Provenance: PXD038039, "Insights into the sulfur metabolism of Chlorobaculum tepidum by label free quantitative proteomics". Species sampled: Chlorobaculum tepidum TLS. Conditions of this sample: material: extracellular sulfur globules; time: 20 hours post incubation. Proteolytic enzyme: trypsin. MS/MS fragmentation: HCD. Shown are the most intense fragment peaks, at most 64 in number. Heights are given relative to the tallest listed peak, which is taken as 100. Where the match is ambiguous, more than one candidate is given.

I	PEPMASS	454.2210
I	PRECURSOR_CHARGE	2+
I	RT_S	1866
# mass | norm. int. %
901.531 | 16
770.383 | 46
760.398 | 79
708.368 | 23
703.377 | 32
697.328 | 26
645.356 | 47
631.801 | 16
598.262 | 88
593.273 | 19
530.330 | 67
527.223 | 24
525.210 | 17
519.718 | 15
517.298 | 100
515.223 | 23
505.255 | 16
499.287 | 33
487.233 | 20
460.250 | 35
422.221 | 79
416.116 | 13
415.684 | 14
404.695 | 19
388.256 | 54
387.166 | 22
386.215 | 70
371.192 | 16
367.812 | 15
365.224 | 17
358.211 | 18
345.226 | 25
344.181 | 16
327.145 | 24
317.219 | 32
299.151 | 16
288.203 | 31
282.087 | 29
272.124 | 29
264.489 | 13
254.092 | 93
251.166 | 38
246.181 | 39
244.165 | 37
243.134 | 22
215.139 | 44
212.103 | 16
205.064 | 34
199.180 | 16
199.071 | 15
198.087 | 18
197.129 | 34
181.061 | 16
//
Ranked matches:
1. M[Oxidation]GWEAAVK	very high, 99%
Chemical formula: C40H62N10O12S
Mass error: +0.6 ppm
Bond coverage: 6 of 7
Protein: Chlorosome envelope protein X (csmX, Q8KEN5)
Residues: 114-121
Taxon: Chlorobaculum tepidum
Fragment annotation:
m/z 205.064: b2
m/z 246.181: y2
m/z 272.124: int. EAA
m/z 317.219: y3
m/z 327.145: b3-CH4SO
m/z 371.192: int. EAAV
m/z 387.166: int. WEA
m/z 388.256: y4
m/z 422.221: parent-CH4SO²⁺
m/z 499.287: y5-H2O
m/z 517.298: y5
m/z 527.223: b5-CH4SO
m/z 598.262: b6-CH4SO
m/z 697.328: b7-CH4SO
m/z 703.377: y6
m/z 760.398: y7